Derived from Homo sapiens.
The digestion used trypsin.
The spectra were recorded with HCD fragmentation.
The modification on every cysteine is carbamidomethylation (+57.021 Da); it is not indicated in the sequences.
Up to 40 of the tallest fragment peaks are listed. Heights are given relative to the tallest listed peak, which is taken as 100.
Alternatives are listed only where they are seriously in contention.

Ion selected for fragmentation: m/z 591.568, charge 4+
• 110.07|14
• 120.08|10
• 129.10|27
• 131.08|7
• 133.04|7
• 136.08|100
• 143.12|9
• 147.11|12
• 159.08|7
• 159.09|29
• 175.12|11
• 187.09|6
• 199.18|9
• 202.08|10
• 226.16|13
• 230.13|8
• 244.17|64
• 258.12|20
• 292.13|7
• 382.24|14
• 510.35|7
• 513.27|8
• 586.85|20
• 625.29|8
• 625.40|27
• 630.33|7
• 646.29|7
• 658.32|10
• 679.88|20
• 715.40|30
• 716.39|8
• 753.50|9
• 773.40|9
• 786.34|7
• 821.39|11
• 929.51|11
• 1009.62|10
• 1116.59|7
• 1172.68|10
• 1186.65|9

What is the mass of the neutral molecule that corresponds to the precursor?
Evaluating 4 × (m/z − 1.00728) gives 2362.243 Da.

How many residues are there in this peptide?
21 residues in total.

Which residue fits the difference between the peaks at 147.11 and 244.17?
The interval measures 97.06 and matches proline (P), residue mass 97.05.

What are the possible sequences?
1. ASQGISNYLAWYQQKPGKVPK (0.99)

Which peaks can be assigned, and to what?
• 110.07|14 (none)
• 120.08|10 (none)
• 129.10|27 (y1-H2O)
• 131.08|7 (a2)
• 133.04|7 (none)
• 136.08|100 (imm. Y)
• 143.12|9 (none)
• 147.11|12 (y1)
• 159.08|7 (b2)
• 159.09|29 (imm. W)
• 175.12|11 (none)
• 187.09|6 (none)
• 199.18|9 (none)
• 202.08|10 (internal SN)
• 226.16|13 (y2-H2O)
• 230.13|8 (internal AW-CO)
• 244.17|64 (y2)
• 258.12|20 (internal AW)
• 292.13|7 (internal YQ)
• 382.24|14 (internal PGKV)
• 510.35|7 (none)
• 513.27|8 (none)
• 586.85|20 (y10²⁺)
• 625.29|8 (none)
• 625.40|27 (y6)
• 630.33|7 (none)
• 646.29|7 (none)
• 658.32|10 (b7)
• 679.88|20 (y11²⁺)
• 715.40|30 (y12²⁺)
• 716.39|8 (none)
• 753.50|9 (y7)
• 773.40|9 (none)
• 786.34|7 (none)
• 821.39|11 (b8)
• 929.51|11 (none)
• 1009.62|10 (y9)
• 1116.59|7 (none)
• 1172.68|10 (y10)
• 1186.65|9 (none)

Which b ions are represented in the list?
b2, b7 and b8.